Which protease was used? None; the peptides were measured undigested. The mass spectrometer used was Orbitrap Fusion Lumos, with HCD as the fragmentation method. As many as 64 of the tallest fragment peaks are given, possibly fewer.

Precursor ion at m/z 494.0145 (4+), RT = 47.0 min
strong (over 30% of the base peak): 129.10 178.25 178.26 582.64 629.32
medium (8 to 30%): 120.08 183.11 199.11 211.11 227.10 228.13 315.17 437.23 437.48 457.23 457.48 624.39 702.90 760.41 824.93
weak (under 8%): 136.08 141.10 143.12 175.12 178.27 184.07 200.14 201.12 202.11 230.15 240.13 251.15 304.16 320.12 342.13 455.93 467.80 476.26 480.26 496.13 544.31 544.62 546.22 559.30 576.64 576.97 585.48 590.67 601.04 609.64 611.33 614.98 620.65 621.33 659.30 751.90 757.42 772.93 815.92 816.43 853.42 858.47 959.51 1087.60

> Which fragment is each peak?
- 582.64: y15 3+
- 629.32: y5
- 760.41: y13 2+
- 824.93: y14 2+
- 228.13: b2
- 437.48: y15 4+ iso1
- 120.08: immonium F
- 702.90: y12 2+
- 437.23: y15 4+
- 315.17: y5 2+
- 211.11: b2-NH3
- 227.10: int. PE
- 199.11: int. PE-CO
- 200.14: a2
- 959.51: y8
- 816.43: y14-H2O 2+ iso1
- 544.31: y9 2+
- 757.42: y6
- 858.47: y7
- 342.13: int. PED
- 815.92: y14-H2O 2+
- 1087.60: y9
- 620.65: y16 3+
- 480.26: y8 2+
- 304.16: y2
- 546.22: int. PEDGF
- 320.12: int. DGF
- 659.30: int. PEDGFI
- 751.90: y13-NH3 2+
- 230.15: int. KT

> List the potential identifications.
#1 INPEDGFIKTTKPLDRE (0.99)